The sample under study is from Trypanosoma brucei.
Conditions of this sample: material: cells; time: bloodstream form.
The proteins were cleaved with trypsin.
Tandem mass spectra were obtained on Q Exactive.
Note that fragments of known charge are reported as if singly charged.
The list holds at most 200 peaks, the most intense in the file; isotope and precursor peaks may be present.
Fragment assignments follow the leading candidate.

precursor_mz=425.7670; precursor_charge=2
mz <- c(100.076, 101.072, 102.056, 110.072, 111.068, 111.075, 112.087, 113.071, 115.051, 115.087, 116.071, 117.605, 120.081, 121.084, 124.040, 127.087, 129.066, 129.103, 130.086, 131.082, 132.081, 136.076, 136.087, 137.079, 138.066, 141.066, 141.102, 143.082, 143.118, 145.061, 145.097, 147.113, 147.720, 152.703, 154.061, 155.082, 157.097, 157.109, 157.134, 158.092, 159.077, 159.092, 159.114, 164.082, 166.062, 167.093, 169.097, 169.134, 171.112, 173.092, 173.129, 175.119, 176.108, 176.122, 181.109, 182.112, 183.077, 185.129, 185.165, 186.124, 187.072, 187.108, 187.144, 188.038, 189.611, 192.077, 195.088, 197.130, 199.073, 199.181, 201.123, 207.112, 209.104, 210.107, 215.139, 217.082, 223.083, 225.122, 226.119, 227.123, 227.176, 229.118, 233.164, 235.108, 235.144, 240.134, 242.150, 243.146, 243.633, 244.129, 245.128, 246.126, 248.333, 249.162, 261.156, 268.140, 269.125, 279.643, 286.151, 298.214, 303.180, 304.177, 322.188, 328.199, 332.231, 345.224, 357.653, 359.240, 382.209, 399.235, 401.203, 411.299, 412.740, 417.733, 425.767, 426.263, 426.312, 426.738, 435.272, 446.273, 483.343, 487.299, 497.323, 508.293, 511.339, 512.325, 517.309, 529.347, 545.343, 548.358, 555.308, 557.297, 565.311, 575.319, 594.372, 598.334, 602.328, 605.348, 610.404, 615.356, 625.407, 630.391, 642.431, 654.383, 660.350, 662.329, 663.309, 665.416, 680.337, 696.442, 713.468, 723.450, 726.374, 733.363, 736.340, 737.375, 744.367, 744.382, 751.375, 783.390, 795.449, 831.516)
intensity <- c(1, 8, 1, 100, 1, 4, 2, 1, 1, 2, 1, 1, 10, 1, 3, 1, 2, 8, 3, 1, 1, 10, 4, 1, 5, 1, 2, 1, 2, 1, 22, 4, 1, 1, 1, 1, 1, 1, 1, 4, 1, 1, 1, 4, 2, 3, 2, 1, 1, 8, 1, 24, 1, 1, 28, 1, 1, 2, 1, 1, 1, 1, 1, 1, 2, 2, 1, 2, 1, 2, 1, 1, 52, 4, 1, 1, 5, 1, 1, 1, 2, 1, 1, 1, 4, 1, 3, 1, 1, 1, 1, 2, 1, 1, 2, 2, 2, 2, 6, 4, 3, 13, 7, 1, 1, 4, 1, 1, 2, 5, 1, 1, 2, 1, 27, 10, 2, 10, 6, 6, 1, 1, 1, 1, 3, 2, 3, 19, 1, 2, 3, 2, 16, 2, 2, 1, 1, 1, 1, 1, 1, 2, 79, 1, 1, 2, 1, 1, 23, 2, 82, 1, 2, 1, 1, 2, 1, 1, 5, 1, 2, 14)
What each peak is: 101.072 immonium Q, 110.072 immonium H, 111.075 immonium H 13C, 112.087 immonium R-NH3, 157.109 y1-H2O, 157.134 internal AL-CO, 158.092 y1-NH3, 175.119 y1, 176.122 y1 13C, 181.109 a2, 182.112 a2 13C, 185.129 internal AL, 199.181 internal LL-CO, 209.104 b2, 210.107 b2 13C, 227.176 internal LL, 242.150 internal LQ, 286.151 y2-NH3, 298.214 internal ALL, 303.180 y2, 304.177 b3-H2O, 322.188 b3, 399.235 y3-NH3, 411.299 internal ALLL, 425.767 parent 2+, 435.272 b4, 511.339 y4-H2O, 512.325 y4-NH3, 529.347 y4, 548.358 b5, 625.407 y5-NH3, 642.431 y5, 696.442 y6-NH3, 713.468 y6
Suggested sequence: HALLLQR
Match probability: 99%
Chemical formula: C38H67N13O9 | Theoretical neutral mass: 849.5185 Da | Share of listed intensity explained: 64% | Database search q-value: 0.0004 | Precursor neutral mass: 849.519 Da | Residues the ladder does not order: none